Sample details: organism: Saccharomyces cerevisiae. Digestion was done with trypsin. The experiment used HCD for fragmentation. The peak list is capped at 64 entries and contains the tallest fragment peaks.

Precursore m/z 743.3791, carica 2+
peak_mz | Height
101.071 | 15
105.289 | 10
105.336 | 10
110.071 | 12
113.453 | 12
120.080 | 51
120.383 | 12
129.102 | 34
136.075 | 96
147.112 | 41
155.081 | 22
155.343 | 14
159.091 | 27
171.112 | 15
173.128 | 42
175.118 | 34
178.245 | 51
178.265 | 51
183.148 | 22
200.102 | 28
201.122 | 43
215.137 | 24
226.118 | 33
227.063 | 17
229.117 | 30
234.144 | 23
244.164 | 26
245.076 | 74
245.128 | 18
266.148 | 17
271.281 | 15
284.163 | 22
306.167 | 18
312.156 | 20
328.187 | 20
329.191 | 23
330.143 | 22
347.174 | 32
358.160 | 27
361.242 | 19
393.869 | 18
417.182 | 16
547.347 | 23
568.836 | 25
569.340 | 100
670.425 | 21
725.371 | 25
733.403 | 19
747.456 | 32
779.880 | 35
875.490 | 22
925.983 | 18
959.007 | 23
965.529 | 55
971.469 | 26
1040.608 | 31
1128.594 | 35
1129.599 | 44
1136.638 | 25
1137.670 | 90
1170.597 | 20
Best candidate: EDIYSMSLTVLSK (prob. 0.99)
PTMs: none | Calculated mass: 1484.7432 Da | Mass error: +0.3 ppm | Share of listed intensity explained: 27% | Bonds covered: 7 of 12 | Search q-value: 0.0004 | Order taken from the database: E1-D2, S5-M6, S7-L8, T9-L11
Peak assignments: 129.102 y1-H2O; 136.075 Imm-Y; 147.112 y1; 227.063 b2-H2O; 234.144 y2; 245.076 b2; 358.160 b3; 547.347 y5; 747.456 y7; 965.529 y9; 1128.594 y10; 1129.599 y10 13C